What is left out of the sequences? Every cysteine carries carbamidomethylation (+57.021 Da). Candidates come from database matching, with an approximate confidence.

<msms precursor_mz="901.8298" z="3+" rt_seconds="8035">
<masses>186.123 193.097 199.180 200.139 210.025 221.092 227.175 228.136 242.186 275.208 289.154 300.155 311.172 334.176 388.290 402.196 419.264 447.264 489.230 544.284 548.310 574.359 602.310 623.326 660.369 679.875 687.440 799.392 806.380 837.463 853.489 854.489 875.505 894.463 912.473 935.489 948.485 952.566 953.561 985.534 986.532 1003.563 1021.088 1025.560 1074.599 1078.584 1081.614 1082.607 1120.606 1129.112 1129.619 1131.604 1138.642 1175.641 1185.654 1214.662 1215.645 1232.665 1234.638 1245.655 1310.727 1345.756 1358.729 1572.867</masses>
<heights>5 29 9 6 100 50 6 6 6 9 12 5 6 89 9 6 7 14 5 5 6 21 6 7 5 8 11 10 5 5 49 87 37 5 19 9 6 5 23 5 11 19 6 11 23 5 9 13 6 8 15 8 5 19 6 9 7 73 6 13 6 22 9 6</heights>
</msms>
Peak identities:
ion	m/z
y2 +KK	275.208
y3 +L	388.290
y5 +GE	574.359
y6 +I	687.440
y8 +GM	875.505
y9 +Q	1003.563
y10 +A	1074.599
y11 +T	1175.641
y12 +G	1232.665
y13 +L	1345.756
y15 +NL	1572.867
y20²⁺	1021.088
y21²⁺ +D	1078.584
y22²⁺ +T	1129.112
y23²⁺ +I	1185.654
b2 +GY	221.092
b3 +L	334.176
b4 +I	447.264
b5 +T	548.310
b9	935.489
b11 +PV	1131.604
b12 +N	1245.655
b12²⁺	623.326
b13 +L	1358.729
b13²⁺	679.875
y9-H2O	985.534
y9-NH3	986.532
y12-H2O	1214.662
y12-NH3	1215.645
y22-NH3²⁺	1120.606
a2	193.097
a4	419.264
int. GK	186.123
int. LI-CO	199.180
int. NL-CO	200.139
int. LI	227.175
int. NL	228.136
int. LK	242.186
int. IGE	300.155
int. PVN	311.172
int. TDGK	402.196
y22²⁺ isotope	1129.619
Proposed peptide: GYLITDGKSPVNLLGTAQGMIGELKK
Confidence in the match: 0.99
PTMs: none; Molecular formula: C120H203N31O37S; Error: -0.0 ppm; Share of listed intensity explained: 61%; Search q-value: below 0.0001; Protein match: Major vault protein (LtaPh_0500700, A0A640KE01); Organism: Leishmania tarentolae; Stretches of unproven order: G1-Y2, G7-S9, P10-V11, G19-M20, G22-E23

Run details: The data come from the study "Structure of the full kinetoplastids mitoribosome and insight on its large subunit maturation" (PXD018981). The study's record names Leishmania tarentolae and Trypanosoma cruzi cruzi. Proteolysis: trypsin. Measured on Q Exactive (HCD).